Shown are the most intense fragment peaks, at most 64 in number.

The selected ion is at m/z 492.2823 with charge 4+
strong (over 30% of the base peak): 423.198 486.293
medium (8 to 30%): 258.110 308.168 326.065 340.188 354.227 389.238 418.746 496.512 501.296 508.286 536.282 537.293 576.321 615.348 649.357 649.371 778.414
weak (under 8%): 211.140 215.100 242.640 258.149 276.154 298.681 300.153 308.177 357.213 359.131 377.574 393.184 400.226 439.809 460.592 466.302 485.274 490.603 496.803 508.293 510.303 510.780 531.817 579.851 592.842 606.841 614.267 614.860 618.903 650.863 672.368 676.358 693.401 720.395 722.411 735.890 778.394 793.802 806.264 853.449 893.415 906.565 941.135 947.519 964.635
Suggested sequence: AHVDLIEKLLNYAPLEK
Match probability: 0.98
Chemical formula: C91H148N22O26
Calculated mass: 1965.0935 Da
Bond coverage: 10 of 16
Protein's organism: Mus musculus
Precursor neutral mass: 1965.100 Da
Order not shown by the fragments: A1-V3, K8-L9, L10-N11, Y12-A13, E16-K17
Peaks accounted for: 258.149 = y2-H2O, 276.154 = y2, 308.168 = b3, 340.188 = int. PLE, 389.238 = y3, 423.198 = b4, 486.293 = y4, 501.296 = b9-H2O^2+, 508.286 = a5, 510.303 = b9^2+, 536.282 = b5, 614.860 = b11-H2O^2+, 615.348 = b11-NH3^2+, 649.371 = b6, 650.863 = y11-NH3^2+, 720.395 = y6, 778.414 = b7, 947.519 = y8

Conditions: The sample derives from Mus musculus. Sample conditions: material: pancreas; extract: endogenous peptide extract. No protease was added before measurement. Mass spectrometer used: timsTOF HT.